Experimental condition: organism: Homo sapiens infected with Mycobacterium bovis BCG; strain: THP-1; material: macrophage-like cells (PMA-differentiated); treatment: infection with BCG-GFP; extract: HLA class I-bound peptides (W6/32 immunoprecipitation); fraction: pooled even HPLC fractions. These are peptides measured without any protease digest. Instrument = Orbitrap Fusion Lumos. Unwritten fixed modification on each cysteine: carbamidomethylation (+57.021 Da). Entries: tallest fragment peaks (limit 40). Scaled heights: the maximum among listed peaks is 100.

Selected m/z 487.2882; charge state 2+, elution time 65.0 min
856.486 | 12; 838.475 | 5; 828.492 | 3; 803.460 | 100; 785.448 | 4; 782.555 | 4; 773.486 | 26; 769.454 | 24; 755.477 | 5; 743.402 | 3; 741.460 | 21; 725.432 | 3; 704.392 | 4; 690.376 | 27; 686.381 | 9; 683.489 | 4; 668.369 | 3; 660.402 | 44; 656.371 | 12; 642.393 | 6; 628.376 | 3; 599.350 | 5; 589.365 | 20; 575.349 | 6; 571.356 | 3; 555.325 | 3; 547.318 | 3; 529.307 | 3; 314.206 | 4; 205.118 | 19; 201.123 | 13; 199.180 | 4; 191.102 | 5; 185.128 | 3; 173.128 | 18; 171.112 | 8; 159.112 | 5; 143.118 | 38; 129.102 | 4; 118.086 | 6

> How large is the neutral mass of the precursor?
The expression (m/z − 1.00728) × 2 evaluates to 972.562 Da.

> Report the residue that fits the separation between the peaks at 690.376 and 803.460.
The two peaks differ by 113.084; this matches leucine or isoleucine (L/I), residue mass 113.084.

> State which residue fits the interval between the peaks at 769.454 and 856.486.
Delta = 87.032; match: serine (S) (residue mass 87.032).

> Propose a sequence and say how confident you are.
GILDRTISV (0.99)

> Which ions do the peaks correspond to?
* 118.09 = y1
* 143.12 = a2
* 171.11 = b2
* 173.13 = int(IS-CO)
* 201.12 = int(IS)
* 205.12 = y2
* 555.33 = b5
* 575.35 = y5
* 628.38 = a6
* 656.37 = b6
* 690.38 = y6
* 741.46 = a7
* 769.45 = b7
* 785.45 = y7-H2O
* 803.46 = y7
* 828.49 = a8
* 838.48 = b8-H2O
* 856.49 = b8